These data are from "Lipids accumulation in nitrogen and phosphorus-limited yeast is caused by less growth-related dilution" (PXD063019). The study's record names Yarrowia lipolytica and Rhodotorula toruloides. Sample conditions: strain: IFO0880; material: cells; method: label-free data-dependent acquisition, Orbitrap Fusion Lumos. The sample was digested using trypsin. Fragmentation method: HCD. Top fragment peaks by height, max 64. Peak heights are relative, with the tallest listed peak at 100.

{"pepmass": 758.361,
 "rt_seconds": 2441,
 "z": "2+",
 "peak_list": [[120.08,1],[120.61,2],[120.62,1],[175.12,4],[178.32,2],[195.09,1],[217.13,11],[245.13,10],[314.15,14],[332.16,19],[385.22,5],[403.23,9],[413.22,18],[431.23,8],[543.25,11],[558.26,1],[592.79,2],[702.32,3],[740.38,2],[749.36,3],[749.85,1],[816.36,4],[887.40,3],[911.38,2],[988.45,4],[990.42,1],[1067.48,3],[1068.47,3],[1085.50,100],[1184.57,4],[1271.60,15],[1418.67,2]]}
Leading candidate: PFSVPTANGSGPNDR (confidence 99%)
Mods: none; Chemical formula: C64H98N20O23; Share of listed intensity explained: 94%; Observed mass: 1514.707 Da; Order not fixed by the main ion series: G9-S10, G11-D14
Annotation: y1 at 175.12, y5 at 558.26, y7 at 702.32, y8 at 816.36, y9 at 887.40, y10 at 988.45, y11 at 1085.50, y11(2+) at 543.25, y12 at 1184.57, y12(2+) at 592.79, y13 at 1271.60, y14 at 1418.67, b2 at 245.13, b3 at 332.16, b4 at 431.23, y11-H2O at 1067.48, y11-NH3 at 1068.47, b3-H2O at 314.15, b4-H2O at 413.22, a2 at 217.13, a4 at 403.23, parent-H2O(2+) at 749.36, parent-NH3(2+) at 749.85, Imm-F at 120.08